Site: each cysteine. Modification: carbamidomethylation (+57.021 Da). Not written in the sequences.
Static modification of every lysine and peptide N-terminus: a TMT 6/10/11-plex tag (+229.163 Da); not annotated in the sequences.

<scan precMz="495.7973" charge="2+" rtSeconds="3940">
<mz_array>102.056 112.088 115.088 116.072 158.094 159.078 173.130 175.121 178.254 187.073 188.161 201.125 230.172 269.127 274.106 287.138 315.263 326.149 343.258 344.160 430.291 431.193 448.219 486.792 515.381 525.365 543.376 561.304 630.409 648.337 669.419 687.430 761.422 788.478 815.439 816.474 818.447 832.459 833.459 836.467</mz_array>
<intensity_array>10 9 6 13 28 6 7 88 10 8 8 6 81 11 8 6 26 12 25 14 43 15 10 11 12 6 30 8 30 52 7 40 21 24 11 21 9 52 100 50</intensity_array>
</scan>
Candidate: ISLSGER (99%)
PTMs: only the fixed ones | Formula: C39[13C]4H76N11[15N]O14 | Theoretical neutral mass: 989.5708 Da | Error: +9.3 ppm | Cleavages seen: 6 of 6 | Protein: NAD-dependent epimerase/dehydratase (Dhaf_4183, B8FTU9) | Residues: 182-188 | Organism: Desulfitobacterium hafniense
Fragment assignments: 102.056 is imm E, 112.088 is imm R-NH3, 158.094 is y_1-NH3, 159.078 is internal GE-CO, 173.130 is internal SL-CO, 175.121 is y_1, 187.073 is internal GE, 201.125 is internal SL, 230.172 is whole tag, 274.106 is internal SGE, 287.138 is y_2-NH3, 315.263 is a_1, 343.258 is b_1, 344.160 is y_3-NH3, 430.291 is b_2, 431.193 is y_4-NH3, 448.219 is y_4, 486.792 is parent-H2O²⁺, 515.381 is a_3, 525.365 is b_3-H2O, 543.376 is b_3, 561.304 is y_5, 630.409 is b_4, 648.337 is y_6, 669.419 is b_5-H2O, 687.430 is b_5, 788.478 is a_6, 816.474 is b_6

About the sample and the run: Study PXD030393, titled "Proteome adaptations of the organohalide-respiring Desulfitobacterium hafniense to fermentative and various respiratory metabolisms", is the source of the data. Biological source: Desulfitobacterium hafniense DCB-2. Sample details: strain: DCB-2; material: cells; extract: OFF-Gel peptide fraction; fraction: 06. Peptides were produced with trypsin as the protease. Fragmentation: HCD; instrument: Orbitrap Fusion Lumos.